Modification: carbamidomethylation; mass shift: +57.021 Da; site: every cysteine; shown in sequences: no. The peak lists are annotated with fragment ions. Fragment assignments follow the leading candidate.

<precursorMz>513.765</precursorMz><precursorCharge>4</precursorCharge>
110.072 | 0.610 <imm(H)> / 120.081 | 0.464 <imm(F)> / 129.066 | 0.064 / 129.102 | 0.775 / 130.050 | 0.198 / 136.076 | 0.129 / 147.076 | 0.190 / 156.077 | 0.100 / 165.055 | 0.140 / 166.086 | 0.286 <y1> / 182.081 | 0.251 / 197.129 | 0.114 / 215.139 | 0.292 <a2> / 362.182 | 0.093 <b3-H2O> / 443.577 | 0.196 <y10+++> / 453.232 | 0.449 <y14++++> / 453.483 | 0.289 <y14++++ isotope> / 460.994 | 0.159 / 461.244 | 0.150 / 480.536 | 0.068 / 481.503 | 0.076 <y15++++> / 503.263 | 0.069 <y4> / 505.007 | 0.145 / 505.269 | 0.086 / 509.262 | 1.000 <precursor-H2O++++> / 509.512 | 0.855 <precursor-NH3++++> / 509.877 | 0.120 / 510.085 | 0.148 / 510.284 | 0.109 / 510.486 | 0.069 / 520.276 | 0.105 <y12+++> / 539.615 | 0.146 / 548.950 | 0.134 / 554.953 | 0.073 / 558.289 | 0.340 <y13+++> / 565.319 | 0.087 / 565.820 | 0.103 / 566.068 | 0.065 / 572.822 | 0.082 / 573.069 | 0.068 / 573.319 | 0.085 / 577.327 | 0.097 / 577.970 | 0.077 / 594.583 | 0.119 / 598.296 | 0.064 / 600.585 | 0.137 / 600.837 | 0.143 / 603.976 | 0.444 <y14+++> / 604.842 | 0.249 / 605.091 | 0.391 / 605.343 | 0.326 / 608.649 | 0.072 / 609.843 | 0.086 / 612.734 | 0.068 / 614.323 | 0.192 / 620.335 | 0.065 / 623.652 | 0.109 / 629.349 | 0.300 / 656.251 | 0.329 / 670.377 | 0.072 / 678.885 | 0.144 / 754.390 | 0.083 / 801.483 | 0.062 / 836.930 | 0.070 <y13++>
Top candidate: EIHNTEERQKRQVTHF
Conf.: probable
Mods: none; Formula: C87H138N30O28; Matched intensity: 44%; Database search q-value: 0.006; Source protein: Tyrosine-protein phosphatase non-receptor type 9 (PTPN9, P43378); Location: 448-463; Protein's organism: Homo sapiens; Neutral mass: 2051.031 Da; Stretches of unproven order: T5-E6, E7-Q12, V13-H15

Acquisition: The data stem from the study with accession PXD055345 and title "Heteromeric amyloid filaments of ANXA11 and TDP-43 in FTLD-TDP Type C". Sample species: Homo sapiens. Conditions of this sample: material: prefrontal cortex, sarkosyl-insoluble filament extract; clinical group: FTLD-TDP type C; extract: sarkosyl-insoluble, chymotrypsin digest; fraction: 3. The digestion used chymotrypsin. The measurements used Q Exactive Plus as the mass spectrometer and HCD for fragmentation.